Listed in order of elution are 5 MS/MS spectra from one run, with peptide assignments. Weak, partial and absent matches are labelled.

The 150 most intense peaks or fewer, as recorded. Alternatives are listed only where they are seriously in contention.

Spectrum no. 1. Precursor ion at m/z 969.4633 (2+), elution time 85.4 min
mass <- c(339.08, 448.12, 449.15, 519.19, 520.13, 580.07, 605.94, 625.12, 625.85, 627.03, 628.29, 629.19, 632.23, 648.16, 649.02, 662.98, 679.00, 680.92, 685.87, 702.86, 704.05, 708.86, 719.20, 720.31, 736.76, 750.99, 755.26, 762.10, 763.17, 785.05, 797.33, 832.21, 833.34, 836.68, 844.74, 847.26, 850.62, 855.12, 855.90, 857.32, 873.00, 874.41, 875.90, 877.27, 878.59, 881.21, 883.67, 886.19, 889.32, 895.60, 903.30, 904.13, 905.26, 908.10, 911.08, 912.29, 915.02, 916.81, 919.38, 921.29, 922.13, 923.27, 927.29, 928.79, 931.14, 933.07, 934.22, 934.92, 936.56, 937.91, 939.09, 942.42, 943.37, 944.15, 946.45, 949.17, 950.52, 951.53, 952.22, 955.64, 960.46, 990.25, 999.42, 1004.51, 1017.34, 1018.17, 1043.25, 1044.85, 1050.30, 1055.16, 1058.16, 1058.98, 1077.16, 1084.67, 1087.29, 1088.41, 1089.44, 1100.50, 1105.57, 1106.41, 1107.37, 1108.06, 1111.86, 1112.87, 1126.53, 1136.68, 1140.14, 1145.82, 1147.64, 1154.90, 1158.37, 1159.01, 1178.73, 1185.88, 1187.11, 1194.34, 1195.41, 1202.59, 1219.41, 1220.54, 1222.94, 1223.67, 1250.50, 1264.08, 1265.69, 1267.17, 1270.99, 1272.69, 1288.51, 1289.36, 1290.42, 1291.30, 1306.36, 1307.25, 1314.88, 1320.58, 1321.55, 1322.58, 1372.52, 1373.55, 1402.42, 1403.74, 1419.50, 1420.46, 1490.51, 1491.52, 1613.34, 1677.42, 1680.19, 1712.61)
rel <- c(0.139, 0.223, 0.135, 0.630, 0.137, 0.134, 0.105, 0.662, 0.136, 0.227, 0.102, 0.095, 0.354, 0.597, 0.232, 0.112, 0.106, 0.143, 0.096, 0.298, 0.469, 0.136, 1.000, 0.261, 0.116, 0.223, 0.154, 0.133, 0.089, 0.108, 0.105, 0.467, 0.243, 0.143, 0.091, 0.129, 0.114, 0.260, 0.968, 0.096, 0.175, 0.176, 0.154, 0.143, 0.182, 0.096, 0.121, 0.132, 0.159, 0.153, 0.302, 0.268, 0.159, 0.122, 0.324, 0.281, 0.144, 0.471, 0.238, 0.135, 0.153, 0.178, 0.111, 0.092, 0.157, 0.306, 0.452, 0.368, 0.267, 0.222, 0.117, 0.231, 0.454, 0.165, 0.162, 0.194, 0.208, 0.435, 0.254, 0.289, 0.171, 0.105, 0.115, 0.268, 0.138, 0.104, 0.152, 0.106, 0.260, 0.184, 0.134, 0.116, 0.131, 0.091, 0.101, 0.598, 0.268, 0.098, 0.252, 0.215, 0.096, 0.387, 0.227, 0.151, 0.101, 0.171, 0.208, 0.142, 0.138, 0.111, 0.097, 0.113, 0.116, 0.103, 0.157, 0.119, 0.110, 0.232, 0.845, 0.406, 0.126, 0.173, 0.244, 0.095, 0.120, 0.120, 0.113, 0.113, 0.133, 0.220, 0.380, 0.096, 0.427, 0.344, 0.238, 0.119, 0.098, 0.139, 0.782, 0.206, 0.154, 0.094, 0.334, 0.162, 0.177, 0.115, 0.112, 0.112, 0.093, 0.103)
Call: (cam)-AVC(cam)MLSNTTAIAEAWSR (leaning, 75%)
Ions assigned: 719.20: y6 or b6; 855.90: y15(2+); 1219.41: y11; 519.19: y4; 1088.41: y10-17 or b10-18; 648.16: y5; 832.21: y7; 934.22: b8; 1306.36: y12; 1220.54: y11 13C; 1290.42: b12; 632.23: b5; 1307.25: y12 13C; 1419.50: y13 or b13; 903.30: y8; 649.02: y5 13C; 448.12: y3; 1490.51: b14; 960.46: prec-18(2+); 1017.34: b9-18; 520.13: y4 13C; 1288.51: y12-18; 1491.52: b14 13C; 1018.17: b9-18 13C; 1291.30: b12 13C

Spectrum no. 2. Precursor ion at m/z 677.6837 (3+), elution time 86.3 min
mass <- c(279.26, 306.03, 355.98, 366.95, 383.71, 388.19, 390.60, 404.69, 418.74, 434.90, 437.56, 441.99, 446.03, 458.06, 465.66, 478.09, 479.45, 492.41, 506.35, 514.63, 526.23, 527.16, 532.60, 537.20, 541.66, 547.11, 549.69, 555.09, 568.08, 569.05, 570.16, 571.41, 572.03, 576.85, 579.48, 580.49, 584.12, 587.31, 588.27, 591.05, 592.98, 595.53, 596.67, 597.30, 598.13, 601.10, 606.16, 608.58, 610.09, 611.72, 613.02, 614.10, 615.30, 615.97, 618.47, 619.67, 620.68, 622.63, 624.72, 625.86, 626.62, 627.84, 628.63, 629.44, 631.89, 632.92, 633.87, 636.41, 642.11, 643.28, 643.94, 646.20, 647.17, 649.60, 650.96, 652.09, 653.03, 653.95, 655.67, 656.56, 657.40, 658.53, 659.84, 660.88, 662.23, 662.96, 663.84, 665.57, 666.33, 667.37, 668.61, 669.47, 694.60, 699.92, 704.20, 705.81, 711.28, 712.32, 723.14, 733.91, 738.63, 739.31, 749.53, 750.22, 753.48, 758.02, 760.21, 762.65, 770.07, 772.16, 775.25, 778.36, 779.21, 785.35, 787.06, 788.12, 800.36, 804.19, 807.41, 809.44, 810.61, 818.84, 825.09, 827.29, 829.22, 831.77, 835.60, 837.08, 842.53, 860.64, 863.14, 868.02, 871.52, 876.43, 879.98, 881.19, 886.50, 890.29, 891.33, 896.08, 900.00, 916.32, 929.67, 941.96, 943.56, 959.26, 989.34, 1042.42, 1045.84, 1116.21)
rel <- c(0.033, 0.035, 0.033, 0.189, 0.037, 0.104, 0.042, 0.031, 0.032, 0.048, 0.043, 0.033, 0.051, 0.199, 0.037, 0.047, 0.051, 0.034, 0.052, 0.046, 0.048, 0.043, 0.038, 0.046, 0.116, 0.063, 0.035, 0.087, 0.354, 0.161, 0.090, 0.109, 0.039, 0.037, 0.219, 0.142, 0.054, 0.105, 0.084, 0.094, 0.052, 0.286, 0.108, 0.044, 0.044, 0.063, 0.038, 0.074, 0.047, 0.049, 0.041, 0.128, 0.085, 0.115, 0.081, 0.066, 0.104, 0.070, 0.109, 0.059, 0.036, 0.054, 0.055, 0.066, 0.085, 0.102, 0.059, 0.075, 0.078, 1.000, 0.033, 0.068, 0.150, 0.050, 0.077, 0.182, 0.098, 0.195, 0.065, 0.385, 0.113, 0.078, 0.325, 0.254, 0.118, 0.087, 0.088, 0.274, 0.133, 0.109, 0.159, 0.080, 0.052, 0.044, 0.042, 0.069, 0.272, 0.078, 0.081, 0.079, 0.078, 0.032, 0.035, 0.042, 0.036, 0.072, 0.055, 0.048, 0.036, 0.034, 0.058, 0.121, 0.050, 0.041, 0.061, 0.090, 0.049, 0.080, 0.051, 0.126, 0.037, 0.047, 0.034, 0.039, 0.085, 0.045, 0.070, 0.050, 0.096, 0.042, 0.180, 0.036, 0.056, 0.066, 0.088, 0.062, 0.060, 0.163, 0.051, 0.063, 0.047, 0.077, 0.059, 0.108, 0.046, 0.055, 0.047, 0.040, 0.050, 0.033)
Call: not identified

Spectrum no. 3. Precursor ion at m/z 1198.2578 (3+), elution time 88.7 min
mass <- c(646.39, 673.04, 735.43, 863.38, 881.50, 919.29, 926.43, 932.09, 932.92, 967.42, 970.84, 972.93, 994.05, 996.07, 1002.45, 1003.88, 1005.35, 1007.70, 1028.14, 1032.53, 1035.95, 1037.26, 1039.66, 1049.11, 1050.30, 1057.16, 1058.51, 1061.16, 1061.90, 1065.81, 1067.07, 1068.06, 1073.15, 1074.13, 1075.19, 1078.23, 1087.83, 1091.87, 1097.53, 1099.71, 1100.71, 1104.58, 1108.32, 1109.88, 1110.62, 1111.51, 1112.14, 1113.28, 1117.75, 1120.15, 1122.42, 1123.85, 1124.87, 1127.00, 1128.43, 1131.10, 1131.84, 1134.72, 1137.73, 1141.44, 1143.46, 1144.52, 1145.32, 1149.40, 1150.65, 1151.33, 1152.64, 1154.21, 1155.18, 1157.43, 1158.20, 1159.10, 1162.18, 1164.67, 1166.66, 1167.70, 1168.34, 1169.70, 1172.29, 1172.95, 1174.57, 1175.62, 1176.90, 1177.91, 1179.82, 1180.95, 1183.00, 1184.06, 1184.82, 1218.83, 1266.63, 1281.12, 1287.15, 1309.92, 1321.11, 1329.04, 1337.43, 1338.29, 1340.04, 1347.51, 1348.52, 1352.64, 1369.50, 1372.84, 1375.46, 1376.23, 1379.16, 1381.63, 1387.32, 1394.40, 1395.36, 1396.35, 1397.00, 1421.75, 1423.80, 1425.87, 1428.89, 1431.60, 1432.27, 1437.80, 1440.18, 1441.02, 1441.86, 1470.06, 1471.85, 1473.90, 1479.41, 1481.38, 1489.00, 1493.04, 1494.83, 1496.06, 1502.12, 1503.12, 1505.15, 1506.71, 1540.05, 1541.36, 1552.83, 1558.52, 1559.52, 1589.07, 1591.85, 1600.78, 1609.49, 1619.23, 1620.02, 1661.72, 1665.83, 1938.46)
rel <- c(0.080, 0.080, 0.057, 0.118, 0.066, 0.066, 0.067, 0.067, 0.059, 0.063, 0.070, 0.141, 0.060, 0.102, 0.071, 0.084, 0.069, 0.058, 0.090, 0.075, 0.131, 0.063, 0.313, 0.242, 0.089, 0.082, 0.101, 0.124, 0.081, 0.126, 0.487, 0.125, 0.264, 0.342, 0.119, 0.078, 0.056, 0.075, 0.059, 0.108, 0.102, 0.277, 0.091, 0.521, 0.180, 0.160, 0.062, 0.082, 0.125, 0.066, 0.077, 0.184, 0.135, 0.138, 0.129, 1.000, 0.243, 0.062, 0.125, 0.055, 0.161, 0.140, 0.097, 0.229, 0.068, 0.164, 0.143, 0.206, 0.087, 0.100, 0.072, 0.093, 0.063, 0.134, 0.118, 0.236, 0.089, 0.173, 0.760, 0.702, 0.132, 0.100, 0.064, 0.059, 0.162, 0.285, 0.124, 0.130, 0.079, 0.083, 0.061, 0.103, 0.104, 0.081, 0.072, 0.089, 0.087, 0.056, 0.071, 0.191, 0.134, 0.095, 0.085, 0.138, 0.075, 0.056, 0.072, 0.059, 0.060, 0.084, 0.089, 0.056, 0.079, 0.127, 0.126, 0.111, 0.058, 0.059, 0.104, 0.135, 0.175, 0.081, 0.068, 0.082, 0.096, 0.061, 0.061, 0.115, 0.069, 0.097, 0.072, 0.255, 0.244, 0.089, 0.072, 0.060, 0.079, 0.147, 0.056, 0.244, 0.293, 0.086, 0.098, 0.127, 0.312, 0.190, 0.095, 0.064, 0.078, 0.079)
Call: EILGTAQ(deam)SVGC(cam)TIDGRPPHDLINDINSGALTIDE (leaning, 70%); or EILGTAQSVGC(cam)TIDGRPPHDLINDINSGALTIDE with an M+1 precursor (doubtful, 10%)
Deamidation and a 13C precursor both add about 1 Da.
Ions assigned, taking the likeliest candidate: 1131.10: y21(2+); 1109.88: b21(2+); 1074.13: y20(2+); 1039.66: b30(3+); 1609.49: b31(2+); 1347.51: y25(2+); 1619.23: y31(2+); 1440.18: y27(2+); 1117.75: y32(3+) or b11; 1166.66: b22(2+); 1281.12: b24(2+); 996.07: b19(2+); 1665.83: b32(2+); 1032.53: y10; 967.42: y18(2+)

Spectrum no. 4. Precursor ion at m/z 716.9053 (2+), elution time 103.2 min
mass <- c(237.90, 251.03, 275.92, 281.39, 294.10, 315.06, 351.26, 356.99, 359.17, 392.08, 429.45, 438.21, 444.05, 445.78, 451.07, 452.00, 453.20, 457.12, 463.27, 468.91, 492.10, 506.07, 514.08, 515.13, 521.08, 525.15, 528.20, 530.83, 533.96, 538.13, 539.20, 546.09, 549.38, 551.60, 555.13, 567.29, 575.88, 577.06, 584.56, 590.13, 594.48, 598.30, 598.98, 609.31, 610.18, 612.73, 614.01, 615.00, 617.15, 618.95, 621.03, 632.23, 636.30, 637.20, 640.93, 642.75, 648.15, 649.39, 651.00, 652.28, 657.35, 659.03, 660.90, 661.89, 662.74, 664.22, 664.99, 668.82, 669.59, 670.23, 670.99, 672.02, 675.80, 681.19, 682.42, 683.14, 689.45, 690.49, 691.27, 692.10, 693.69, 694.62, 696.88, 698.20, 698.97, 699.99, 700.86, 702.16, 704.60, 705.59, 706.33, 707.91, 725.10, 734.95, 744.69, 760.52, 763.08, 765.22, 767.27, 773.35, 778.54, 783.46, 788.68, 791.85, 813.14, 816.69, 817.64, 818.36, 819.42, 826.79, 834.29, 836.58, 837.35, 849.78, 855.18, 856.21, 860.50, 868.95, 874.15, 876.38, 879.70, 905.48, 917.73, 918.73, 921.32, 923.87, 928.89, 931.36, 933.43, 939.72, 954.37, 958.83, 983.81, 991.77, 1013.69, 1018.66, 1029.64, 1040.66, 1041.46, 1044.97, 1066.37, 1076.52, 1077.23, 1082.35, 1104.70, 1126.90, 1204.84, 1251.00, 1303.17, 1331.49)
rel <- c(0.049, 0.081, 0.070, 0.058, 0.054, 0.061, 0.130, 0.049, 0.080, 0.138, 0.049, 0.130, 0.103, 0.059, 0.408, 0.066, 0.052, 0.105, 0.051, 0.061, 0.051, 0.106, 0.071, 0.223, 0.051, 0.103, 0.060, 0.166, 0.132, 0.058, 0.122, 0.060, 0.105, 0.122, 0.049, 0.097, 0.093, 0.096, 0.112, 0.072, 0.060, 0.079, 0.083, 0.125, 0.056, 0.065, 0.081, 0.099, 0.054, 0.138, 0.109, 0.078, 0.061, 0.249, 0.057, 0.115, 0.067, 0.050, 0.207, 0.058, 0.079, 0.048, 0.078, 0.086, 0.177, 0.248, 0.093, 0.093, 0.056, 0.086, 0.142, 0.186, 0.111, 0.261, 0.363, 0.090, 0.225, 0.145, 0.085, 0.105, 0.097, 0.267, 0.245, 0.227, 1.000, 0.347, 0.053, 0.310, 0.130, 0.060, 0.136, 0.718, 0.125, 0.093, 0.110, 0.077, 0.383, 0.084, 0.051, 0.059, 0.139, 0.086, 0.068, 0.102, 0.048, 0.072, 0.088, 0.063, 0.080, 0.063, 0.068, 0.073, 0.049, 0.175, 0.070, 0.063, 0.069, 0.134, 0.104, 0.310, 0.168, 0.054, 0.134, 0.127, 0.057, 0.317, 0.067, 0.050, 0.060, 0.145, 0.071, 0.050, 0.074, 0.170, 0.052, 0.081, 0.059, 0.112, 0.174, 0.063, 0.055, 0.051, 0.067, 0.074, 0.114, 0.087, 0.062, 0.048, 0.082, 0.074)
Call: LGAN(deam)SILDVVVFGK (doubtful, 35%)
Ions assigned: 707.91: prec-18(2+); 763.08: y7; 876.38: y8; 351.26: y3; 549.38: y5; 444.05: b5; 670.23: b7; 652.28: b7-18

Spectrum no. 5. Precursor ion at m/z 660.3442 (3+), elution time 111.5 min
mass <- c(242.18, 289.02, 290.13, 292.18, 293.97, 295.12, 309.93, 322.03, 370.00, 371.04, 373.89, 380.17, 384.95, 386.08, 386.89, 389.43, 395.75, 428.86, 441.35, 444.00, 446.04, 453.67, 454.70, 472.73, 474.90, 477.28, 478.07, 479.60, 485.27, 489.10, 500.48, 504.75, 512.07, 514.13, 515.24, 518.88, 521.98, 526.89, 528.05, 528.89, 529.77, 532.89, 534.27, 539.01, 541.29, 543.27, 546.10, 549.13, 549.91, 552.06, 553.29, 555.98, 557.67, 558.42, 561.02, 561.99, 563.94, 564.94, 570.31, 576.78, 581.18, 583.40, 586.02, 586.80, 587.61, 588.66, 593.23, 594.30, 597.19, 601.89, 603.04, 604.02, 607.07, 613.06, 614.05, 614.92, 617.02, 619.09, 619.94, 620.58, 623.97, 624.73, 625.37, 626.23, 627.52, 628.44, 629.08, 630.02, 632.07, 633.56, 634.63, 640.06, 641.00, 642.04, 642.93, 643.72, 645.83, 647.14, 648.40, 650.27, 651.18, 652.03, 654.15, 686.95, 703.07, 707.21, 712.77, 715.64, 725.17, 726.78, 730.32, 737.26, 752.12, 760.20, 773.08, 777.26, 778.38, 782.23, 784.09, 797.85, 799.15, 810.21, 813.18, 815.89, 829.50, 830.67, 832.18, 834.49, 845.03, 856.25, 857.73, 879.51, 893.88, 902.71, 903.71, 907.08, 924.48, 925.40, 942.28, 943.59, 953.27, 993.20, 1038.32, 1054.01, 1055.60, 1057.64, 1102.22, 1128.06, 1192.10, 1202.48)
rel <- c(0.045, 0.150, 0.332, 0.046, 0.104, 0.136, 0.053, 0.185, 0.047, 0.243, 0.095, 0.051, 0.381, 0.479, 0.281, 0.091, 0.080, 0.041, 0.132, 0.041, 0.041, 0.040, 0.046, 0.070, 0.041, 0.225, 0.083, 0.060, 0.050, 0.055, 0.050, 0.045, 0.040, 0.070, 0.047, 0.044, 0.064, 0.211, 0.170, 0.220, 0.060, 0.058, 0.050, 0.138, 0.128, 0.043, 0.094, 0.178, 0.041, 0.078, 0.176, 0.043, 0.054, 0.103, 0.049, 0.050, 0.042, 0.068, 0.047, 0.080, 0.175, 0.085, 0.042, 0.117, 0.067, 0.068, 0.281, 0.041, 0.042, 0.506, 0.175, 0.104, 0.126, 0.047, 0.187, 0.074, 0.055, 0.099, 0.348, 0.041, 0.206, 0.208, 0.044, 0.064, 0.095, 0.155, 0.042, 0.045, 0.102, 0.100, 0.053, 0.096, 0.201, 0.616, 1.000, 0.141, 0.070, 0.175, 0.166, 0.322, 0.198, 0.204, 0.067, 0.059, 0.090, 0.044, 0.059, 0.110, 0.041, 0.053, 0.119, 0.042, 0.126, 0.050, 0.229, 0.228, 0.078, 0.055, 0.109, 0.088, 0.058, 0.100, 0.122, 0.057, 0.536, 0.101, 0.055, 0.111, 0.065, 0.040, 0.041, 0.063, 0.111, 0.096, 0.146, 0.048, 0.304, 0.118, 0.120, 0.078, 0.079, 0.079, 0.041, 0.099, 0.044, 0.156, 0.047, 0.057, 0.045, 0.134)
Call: (cam)-DKEGQDVLLFIDNIFR (leaning, 70%)
Ions assigned: 829.50: b14(2+); 601.89: b10(2+); 924.48: y7; 773.08: b13(2+); 777.26: y6; 322.03: y2; 549.13: y4; 1202.48: b10; 942.28: b8; 730.32: b6; 925.40: y7 13C; 778.38: y6 13C; 1055.60: b9

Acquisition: This one is from Pieris rapae rapae. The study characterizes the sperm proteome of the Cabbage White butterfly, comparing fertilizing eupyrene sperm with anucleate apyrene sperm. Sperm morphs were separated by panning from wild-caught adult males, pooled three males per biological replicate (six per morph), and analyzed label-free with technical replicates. Conditions of this sample: health: wild-caught adult male. Proteolysis: trypsin. MS2 spectra: CID, acquired on Orbitrap Fusion Lumos. Expect fragment mass errors of up to 0.5 m/z.